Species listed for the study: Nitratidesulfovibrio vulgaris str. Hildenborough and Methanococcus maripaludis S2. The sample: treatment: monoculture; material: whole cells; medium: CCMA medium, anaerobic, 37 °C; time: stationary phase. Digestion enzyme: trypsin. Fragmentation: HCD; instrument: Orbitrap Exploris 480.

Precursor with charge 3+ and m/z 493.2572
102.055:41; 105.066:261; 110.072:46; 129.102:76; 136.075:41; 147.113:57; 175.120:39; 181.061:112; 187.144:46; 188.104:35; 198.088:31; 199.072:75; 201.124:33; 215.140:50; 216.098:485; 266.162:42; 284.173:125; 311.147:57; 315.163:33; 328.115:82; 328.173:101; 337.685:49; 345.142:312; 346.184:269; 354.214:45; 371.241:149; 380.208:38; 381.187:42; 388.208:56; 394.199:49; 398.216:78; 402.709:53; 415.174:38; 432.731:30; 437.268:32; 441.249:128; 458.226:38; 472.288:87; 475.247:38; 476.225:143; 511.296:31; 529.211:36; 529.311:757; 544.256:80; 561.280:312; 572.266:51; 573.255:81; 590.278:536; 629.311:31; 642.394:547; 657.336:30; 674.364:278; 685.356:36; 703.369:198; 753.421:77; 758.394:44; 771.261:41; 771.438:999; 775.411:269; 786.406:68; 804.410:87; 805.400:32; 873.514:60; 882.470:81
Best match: KGTSTDITLYNHK
Probability correct: 90%
Modified residues: none; Formula: C64H104N18O22; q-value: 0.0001; Species: Methanococcus maripaludis; Observed mass: 1476.750 Da
Annotation:
b6	590.278
y4	561.280
y5	674.364
y6	775.411
b7	703.369
y2	284.173
b8	804.410
b6-NH3	573.255
y4-NH3	544.256
y3	398.216
y1-H2O	129.102
b8-H2O	786.406
y1	147.113
y6²⁺	388.208
b8²⁺	402.709
b6-H2O	572.266
b8-NH3²⁺	394.199
y5²⁺	337.685
imm H	110.072
y3-NH3	381.187
y2-H2O	266.162
imm Y	136.075
y3-H2O	380.208
b5-NH3	458.226
b5	475.247
int YNH	415.174
b7-H2O	685.356
y5-NH3	657.336
Likely co-fragmented peptide: SQEIGTPVR (2+, m/z 493.77): y1 175.120, b2 216.098, b3 345.142, y3 371.241, y4 472.288, y5 529.311, y6 642.394, y7 771.438